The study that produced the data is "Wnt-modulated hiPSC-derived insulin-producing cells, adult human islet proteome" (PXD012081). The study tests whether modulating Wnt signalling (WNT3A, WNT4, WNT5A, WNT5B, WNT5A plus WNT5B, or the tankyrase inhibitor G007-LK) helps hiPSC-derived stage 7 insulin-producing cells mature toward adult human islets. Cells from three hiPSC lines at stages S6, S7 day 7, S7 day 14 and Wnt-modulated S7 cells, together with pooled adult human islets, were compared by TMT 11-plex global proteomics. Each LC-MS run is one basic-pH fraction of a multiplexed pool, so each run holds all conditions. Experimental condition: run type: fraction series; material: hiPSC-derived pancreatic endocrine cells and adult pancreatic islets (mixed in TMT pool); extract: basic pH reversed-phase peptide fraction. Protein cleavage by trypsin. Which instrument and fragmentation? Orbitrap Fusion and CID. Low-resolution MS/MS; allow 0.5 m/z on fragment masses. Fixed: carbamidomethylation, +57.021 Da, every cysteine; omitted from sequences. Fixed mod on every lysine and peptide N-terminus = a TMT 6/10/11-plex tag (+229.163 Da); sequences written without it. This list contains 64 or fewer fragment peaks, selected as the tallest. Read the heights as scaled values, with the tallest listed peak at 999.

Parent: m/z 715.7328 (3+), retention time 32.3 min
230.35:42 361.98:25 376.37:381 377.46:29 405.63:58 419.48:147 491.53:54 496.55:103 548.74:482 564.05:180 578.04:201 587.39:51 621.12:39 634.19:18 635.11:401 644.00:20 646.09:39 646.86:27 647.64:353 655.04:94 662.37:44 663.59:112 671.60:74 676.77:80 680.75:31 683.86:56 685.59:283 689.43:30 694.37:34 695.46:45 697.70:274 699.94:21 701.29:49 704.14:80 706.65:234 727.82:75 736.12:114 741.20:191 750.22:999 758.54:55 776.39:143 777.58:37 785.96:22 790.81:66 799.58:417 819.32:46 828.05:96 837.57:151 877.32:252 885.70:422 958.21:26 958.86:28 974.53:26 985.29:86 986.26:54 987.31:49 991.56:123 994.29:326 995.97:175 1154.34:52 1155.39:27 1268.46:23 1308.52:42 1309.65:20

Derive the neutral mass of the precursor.
The value is 2144.177 Da, the product of (m/z − 1.00728) and 3.

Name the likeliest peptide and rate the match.
KYSPGYNTEVGDK - 0.99

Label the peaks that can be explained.
376.37 (y1), 491.53 (y2), 647.64 (y4), 776.39 (y5), 1308.52 (y10), 655.04 (y10^2+), 587.39 (b1), 837.57 (b3), 419.48 (b3^2+), 635.11 (b7^2+), 685.59 (b8^2+), 750.22 (b9^2+), 799.58 (b10^2+), 828.05 (b11^2+), 885.70 (b12^2+), 758.54 (y5-18), 689.43 (y11-18^2+), 741.20 (b9-18^2+), 496.55 (y7^2+ or b5^2+), 578.04 (y8^2+ or b6^2+), 877.32 (y6 or b12-17^2+), 991.56 (y7 or b5), 377.46 (y1 13C), 777.58 (y5 13C), 1309.65 (y10 13C)